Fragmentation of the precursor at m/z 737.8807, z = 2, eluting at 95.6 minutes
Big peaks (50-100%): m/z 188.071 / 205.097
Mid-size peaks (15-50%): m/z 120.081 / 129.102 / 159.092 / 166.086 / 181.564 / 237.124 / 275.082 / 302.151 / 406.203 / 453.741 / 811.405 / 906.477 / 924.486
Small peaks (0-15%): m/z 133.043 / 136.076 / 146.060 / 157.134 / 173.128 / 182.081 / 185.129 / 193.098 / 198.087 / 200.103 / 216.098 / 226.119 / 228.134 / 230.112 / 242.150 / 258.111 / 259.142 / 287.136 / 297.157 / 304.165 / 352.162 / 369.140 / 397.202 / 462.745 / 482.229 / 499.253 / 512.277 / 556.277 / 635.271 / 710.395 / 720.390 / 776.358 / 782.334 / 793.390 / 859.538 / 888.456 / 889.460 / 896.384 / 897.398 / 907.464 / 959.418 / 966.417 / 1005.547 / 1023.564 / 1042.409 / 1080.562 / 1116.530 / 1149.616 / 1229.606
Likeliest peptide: QAGELGPGTIVGSAAF - confident
Chemical formula: C65H103N17O22; Share of listed intensity explained: 30%; Backbone bonds with an ion: 9 of 15; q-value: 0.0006; Source protein: Sodium/calcium exchanger 2 (SLC8A2, Q9UPR5); Position in protein: 156-171; Precursor neutral mass: 1473.747 Da; Order taken from the database: Q1-A2, G3-L5, P7-T9, S13-A14
Annotation: 120.08 F immonium, 166.09 y1, 198.09 int(GSA-H2O), 200.10 b2, 216.10 int(GSA), 237.12 y2, 258.11 int(AGE), 287.14 int(GSAA), 369.14 b4-NH3, 482.23 b5-NH3, 499.25 b5, 556.28 b6, 793.39 b9-H2O, 811.41 b9, 906.48 b10-H2O, 907.46 b10-NH3, 924.49 b10, 1005.55 b11-H2O, 1023.56 b11, 1080.56 b12
Probably mixed in: LAGYDDFNC[Carbamidomethyl]NVW, charge 2, m/z 737.31; its peaks: 185.13 b2, 205.10 y1, 242.15 b3, 304.17 y2, 635.27 b6, 782.33 b7, 896.38 b8

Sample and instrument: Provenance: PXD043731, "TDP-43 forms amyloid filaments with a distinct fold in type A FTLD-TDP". The origin of the sample is Homo sapiens. Proteolysis: chymotrypsin. Instrument used: Orbitrap Eclipse. Fragmentation used: HCD.